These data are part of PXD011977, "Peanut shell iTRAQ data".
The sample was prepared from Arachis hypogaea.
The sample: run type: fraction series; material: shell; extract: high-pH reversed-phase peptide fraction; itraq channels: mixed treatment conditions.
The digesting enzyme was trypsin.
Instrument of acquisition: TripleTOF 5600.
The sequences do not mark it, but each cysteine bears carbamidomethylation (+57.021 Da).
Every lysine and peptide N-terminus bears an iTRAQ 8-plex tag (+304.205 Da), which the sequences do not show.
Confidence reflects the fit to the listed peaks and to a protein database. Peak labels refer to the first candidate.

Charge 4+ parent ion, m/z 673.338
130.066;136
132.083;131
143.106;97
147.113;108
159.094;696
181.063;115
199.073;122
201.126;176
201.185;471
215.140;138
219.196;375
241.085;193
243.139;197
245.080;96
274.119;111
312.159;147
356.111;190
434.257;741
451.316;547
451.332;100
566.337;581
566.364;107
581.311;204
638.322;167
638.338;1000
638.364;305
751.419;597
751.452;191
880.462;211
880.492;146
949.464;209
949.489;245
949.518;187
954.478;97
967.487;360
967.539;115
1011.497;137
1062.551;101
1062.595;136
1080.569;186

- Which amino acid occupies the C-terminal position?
  Lysine (K)

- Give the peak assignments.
  159.09 [W immonium], 434.26 [b1], 451.32 [y1], 566.34 [y2], 581.31 [b2], 638.34 [b3], 751.42 [b4], 880.46 [b5], 949.49 [b6-H2O], 954.48 [y5], 967.49 [b6], 1011.50 [y6], 1062.55 [b7-H2O], 1080.57 [b7]

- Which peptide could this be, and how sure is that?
  1. EFGIESLIEEDLGSDWDK | 0.99

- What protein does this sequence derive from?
  Patellin-3 (Ahy_B03g067309, A0A445A6E4), residues 336 to 353.

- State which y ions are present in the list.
  y1, y2, y5 and y6.